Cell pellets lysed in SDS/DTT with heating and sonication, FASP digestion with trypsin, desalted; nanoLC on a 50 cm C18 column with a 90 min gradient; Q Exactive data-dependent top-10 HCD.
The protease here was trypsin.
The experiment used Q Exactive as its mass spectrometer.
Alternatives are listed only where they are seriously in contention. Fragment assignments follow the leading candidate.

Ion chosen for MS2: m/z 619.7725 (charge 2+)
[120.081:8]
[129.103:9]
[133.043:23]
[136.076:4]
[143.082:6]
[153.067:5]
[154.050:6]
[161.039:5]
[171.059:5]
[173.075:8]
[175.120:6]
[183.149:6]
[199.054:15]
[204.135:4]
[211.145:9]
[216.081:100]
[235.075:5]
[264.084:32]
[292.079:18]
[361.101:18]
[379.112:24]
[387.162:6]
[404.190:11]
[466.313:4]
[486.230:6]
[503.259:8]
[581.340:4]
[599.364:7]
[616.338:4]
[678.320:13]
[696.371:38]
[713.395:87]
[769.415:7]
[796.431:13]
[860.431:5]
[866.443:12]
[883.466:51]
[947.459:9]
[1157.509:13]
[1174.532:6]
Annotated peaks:
133.043: a1
183.149: int. PL-CO
211.145: int. PL
235.075: int. SM(+15.99)
264.084: a2
292.079: b2
361.101: b3-H2O
379.112: b3
387.162: y3-NH3
404.190: y3
466.313: int. PLVR
486.230: y4-NH3
503.259: y4
581.340: int. PLVRD
616.338: y5
696.371: y6-NH3
713.395: y6
796.431: y7-CH4SO
860.431: y7
883.466: y8-CH4SO
947.459: y8
Candidate: C(+57.02)MSM(+15.99)PLVRDN
Conf.: 99%
Mods: carbamidomethylation on C1 and oxidation on M4 | Elemental formula: C48H83N15O17S3 | Calculated mass: 1237.5253 Da | From protein: Arginine deiminase (arcA, A0AA87TEY8)